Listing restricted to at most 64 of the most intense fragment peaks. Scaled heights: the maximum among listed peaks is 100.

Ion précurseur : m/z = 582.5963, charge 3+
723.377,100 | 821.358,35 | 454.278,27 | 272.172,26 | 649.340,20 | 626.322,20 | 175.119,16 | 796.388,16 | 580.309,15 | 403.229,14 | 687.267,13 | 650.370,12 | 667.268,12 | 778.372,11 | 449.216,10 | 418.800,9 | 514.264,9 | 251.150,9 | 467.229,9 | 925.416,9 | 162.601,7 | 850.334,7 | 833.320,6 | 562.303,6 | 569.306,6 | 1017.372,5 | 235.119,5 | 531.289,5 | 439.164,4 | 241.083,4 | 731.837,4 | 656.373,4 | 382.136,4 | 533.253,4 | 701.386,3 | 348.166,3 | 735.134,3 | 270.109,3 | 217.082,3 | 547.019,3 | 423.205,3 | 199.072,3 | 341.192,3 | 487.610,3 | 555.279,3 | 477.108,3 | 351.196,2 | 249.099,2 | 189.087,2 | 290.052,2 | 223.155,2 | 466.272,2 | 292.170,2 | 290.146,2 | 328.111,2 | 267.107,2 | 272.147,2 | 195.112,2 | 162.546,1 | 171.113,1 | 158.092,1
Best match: HLDTLSEEPGDLS[Phospho]PR
Match confidence: high
Other candidates: none found
Mods: phosphorylation on S13 | Theoretical neutral mass: 1744.7669 Da | Mass error: +0.1 ppm | Explained intensity: 70% | Protein: Protein phosphatase 1 regulatory subunit 1C-like isoform X2 (LOC113052873, A0A6P6KNR5) | Stretches of unproven order: H1-L2, D3-T4, S6-E7, P9-G10, D11-L12
Ions assigned: 723.377 y7-H3PO4, 821.358 y7, 454.278 y4-H3PO4, 272.172 y2, 649.340 b6-H2O, 626.322 y6-H3PO4, 175.119 y1, 796.388 b7, 580.309 b5, 667.268 y5, 778.372 b7-H2O, 449.216 b4-H2O, 251.150 b2, 467.229 b4, 925.416 b8, 562.303 b5-H2O, 569.306 y5-H3PO4, 439.164 y3, 348.166 b3-H2O, 270.109 PGD internal, 217.082 DT internal, 199.072 DT-H2O internal, 341.192 y3-H3PO4, 189.087 DT-CO internal, 223.155 a2, 158.092 y1-NH3

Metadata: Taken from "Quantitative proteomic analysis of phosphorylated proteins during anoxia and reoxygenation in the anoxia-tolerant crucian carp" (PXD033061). The sample derives from Carassius carassius. Sample details: material: brain; extract: phosphopeptides (TiO2 enrichment). Peptides were generated by digestion with trypsin. What were the spectra measured on? Q Exactive.